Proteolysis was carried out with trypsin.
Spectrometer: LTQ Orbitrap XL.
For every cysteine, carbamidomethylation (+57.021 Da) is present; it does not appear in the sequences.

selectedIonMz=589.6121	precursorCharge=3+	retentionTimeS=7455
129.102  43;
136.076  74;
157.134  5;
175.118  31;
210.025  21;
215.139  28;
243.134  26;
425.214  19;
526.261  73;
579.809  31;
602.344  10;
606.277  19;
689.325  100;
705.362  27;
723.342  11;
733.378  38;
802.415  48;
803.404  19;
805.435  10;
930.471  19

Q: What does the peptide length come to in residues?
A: Residues: 15.

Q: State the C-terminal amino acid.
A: Arginine, written R.

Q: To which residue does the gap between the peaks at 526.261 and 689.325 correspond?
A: The spacing of 163.064 matches tyrosine (Y), whose residue mass is 163.063.

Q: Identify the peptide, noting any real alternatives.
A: {"IEYSTDQGALYTSYR": 0.99}

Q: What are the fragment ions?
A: y1 at 175.12, y3 at 425.21, y4 at 526.26, y5 at 689.33, y6 at 802.42, y8 at 930.47, b2 at 243.13, a2 at 215.14, imm(Y) at 136.08

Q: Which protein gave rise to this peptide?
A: endopeptidase La (PP_0680, Q88Q18), residues 335 to 349.